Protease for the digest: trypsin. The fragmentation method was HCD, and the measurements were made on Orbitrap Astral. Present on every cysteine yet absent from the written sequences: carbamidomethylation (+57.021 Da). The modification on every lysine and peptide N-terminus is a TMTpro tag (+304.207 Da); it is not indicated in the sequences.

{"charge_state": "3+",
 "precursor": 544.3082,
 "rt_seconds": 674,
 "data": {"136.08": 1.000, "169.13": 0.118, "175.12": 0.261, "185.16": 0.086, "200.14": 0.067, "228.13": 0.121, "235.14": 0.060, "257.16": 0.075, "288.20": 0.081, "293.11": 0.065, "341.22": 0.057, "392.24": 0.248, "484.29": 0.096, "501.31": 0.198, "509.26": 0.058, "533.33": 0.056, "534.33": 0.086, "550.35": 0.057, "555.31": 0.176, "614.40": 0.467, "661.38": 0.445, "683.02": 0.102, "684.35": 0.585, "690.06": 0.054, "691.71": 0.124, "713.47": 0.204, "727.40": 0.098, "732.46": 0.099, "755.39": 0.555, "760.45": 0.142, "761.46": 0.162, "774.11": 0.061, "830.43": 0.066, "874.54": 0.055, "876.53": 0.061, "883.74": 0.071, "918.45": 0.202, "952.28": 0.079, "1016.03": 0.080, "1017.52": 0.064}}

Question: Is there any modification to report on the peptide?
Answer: None.

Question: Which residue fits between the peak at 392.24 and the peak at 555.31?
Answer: With a residue mass of 163.06, tyrosine (Y) matches the gap of 163.07.

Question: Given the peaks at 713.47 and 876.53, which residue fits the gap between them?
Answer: The step is 163.06; tyrosine (Y) has residue mass 163.06 and matches it.

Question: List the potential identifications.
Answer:
1. SYEAYVLNIVR | 0.99

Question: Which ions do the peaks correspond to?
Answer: y1 at 175.12, y4 at 501.31, y5 at 614.40, y6 at 713.47, y7 at 876.53, b1 at 392.24, b2 at 555.31, b3 at 684.35, b4 at 755.39, b5 at 918.45, b6 at 1017.52, y2-NH3 at 257.16, y4-NH3 at 484.29, a4 at 727.40, int(LN-CO) at 200.14, int(LN) at 228.13, int(YE) at 293.11, int(LNI) at 341.22, imm Y at 136.08

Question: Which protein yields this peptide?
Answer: Sodium/potassium-transporting ATPase subunit beta-1 (ATP1B1, P05026), residues 97 to 107.